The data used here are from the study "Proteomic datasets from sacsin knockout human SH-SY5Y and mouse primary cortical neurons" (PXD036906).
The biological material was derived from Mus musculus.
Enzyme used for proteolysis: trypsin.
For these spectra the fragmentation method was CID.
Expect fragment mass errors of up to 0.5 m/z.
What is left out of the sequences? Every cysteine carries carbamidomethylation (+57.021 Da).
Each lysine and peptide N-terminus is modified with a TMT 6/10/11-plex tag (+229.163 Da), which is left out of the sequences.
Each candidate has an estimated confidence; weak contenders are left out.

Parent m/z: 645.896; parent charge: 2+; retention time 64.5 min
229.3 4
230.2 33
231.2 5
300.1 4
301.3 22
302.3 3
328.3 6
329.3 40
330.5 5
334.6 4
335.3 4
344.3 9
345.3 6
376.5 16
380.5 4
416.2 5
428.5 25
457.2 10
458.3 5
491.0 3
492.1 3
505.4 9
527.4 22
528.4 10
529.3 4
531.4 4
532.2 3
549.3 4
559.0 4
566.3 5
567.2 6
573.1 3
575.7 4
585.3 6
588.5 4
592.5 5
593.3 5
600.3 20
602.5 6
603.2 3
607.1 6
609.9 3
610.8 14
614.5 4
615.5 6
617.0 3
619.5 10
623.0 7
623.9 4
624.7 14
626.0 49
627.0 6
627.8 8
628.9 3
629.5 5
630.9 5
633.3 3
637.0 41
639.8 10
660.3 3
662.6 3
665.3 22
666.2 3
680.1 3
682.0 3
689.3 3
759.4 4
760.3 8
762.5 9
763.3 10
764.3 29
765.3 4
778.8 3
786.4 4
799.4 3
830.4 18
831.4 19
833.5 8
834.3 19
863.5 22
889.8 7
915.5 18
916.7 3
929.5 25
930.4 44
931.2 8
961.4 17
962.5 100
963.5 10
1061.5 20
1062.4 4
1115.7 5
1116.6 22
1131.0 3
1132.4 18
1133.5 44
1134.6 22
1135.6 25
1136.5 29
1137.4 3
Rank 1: VVVVCEK
P(correct): 99%
Other possibilities: none
Mods: only the fixed ones; Intensity explained: 32%; Backbone bonds with an ion: 6 of 6; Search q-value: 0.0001; Protein match: Calmodulin-binding transcription activator 1 (Camta1, A2A891); Species: Mus musculus; Stretches of unproven order: none
Peak assignments: a1 301.3, b1 329.3, b2 428.5, y2 505.4, b3 527.4, b3 13C 528.4, parent-18^2 637.0, y3 665.3, y3 13C 666.2, y4 764.3, y4 13C 765.3, b5 786.4, y5 863.5, b6 915.5, y6 962.5, y6 13C 963.5